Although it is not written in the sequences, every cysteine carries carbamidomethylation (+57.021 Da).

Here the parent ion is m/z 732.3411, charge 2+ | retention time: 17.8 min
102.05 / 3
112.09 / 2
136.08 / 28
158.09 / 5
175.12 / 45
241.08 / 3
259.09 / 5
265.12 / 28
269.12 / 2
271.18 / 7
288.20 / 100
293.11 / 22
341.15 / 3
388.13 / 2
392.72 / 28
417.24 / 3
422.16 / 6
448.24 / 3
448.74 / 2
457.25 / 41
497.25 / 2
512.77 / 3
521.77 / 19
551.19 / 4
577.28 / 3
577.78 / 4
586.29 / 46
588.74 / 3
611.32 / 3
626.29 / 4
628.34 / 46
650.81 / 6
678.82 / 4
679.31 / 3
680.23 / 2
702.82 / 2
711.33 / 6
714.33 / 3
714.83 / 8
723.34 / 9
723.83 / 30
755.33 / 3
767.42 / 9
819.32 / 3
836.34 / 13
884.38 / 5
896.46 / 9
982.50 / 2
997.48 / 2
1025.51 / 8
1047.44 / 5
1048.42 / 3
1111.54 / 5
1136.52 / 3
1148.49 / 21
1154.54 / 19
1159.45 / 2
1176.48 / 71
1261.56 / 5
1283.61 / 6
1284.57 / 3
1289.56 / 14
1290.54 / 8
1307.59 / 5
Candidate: YEEEERPNEIR, 99%
Modified residues: none
Formula: C61H94N18O24
Monoisotopic mass: 1462.6688 Da
Bond coverage: 9 of 10
Precursor neutral mass: 1462.668 Da
Explained peaks: 102.05: E immonium | 112.09: R-NH3 immonium | 136.08: Y immonium | 158.09: y1-NH3 | 175.12: y1 | 241.08: EE-H2O internal | 259.09: EE internal | 265.12: a2 | 271.18: y2-NH3 | 288.20: y2 | 293.11: b2 | 341.15: PNE internal | 388.13: EEE internal | 392.72: y6^2 | 417.24: y3 | 422.16: b3 | 448.24: y7-H2O^2 | 448.74: y7-NH3^2 | 457.25: y7^2 | 497.25: ERPN internal | 521.77: y8^2 | 551.19: b4 | 577.28: y9-H2O^2 | 577.78: y9-H2O^2 isotope | 586.29: y9^2 | 588.74: b9^2 | 611.32: y5-NH3 | 628.34: y5 | 650.81: y10^2 | 723.34: prec-H2O^2 | 723.83: prec-NH3^2 | 767.42: y6-NH3 | 819.32: b6-NH3 | 836.34: b6 | 896.46: y7-NH3 | 1025.51: y8-NH3 | 1047.44: b8 | 1148.49: a9 | 1154.54: y9-NH3 | 1159.45: b9-NH3 | 1176.48: b9 | 1289.56: b10

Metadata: The sample: run type: standard. Fragmentation type: HCD. Source: synthetic peptides.